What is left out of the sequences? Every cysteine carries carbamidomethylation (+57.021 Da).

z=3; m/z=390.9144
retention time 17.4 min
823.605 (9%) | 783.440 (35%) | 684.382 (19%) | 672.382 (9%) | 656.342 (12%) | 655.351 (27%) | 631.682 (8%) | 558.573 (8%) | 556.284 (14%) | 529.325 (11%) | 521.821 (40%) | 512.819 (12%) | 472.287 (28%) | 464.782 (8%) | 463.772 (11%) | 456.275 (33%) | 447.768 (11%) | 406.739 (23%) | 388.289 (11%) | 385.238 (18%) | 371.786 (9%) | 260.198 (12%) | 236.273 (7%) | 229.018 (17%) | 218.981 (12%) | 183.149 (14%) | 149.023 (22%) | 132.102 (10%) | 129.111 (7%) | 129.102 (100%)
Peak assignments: 132.102 y1; 260.198 y2; 388.289 y3; 472.287 y9 2+; 521.821 y10 2+; 783.440 b8; 456.275 b9 2+; 463.772 y9-NH3 2+; 512.819 y10-H2O 2+; 447.768 b9-NH3 2+; 385.238 parent-NH3 3+
Top candidate: KVAVRGGDKKL (0.99)
Elemental formula: C51H95N17O14 | Calculated monoisotopic mass: 1169.7244 Da | Precursor mass error: -2.6 ppm | Intensity explained: 40% | Cleavages seen: 5 of 10 | Organism: Homo sapiens | Neutral mass: 1169.721 Da

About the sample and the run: Derived from Homo sapiens. 1% sarkosyl extraction of frontal cortex, 100,000g pellet, trypsin or Lys-N digestion, stable isotope labelled standards, label-free LC-MS/MS on Orbitrap. Recorded for this sample: material: frontal cortex; clinical group: Alzheimer's disease. Proteins were proteolysed with Lys-N. Mass spectrometer Orbitrap Eclipse, fragmentation HCD.